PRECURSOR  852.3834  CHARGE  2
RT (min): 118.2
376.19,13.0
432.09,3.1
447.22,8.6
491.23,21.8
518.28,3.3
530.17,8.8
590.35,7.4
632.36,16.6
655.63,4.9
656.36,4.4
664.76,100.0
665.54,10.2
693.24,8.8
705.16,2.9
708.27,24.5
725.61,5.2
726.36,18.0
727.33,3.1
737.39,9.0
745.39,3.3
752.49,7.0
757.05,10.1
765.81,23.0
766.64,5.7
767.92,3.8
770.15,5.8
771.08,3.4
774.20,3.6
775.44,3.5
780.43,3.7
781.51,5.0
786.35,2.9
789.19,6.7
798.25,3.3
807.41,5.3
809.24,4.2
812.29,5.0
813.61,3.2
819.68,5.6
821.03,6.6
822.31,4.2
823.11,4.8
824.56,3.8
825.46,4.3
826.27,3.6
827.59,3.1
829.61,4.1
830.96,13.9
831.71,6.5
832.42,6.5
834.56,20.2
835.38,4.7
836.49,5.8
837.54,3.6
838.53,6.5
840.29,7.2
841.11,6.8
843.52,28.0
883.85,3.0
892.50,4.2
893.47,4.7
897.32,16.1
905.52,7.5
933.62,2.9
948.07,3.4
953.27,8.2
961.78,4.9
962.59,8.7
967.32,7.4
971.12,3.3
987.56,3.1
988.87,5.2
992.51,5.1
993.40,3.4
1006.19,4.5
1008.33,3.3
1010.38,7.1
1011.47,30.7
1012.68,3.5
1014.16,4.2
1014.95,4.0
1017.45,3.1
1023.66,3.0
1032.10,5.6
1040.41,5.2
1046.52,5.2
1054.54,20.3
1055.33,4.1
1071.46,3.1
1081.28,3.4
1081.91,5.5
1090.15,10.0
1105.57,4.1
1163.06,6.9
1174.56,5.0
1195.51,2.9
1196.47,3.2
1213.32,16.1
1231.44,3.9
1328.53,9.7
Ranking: {"(+42.01)-MDSPGYNC(+57.02)FVDK(+229.16)": "secure, 99%"}
Modifications: acetylation on the N-terminus, carbamidomethylation on C8 and a TMT 6/10/11-plex tag on K12; Chemical formula: C71[13C]4H111N16[15N]O24S2; Calculated mass: 1702.7534 Da; Precursor mass error: -0.7 ppm; Explained intensity: 44%; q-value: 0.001; From protein: TBC1 domain family member 24 (TBC1D24, Q9ULP9); Residues the ladder does not order: P4-G5
Labelled peaks: {"376.19": "y(1)", "491.23": "y(2)", "530.17": "b(5)", "590.35": "y(3)", "664.76": "y(9)(2+)", "693.24": "b(6)", "708.27": "y(10)(2+)", "737.39": "y(4)", "757.05": "y(11)-18(2+)", "765.81": "y(11)(2+)", "789.19": "b(7)-18", "843.52": "parent-18(2+)", "897.32": "y(5)", "967.32": "b(8)", "1011.47": "y(6)", "1174.56": "y(7)", "1195.51": "b(10)-18", "1196.47": "b(10)-17", "1213.32": "b(10)", "1328.53": "y(9) or b(11)"}

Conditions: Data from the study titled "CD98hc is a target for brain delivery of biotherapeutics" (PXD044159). The sample material stems from Homo sapiens. Proteins were subjected to digestion with trypsin. Instrument: Orbitrap Fusion (fragmentation by CID). Expect fragment mass errors of up to 0.5 m/z.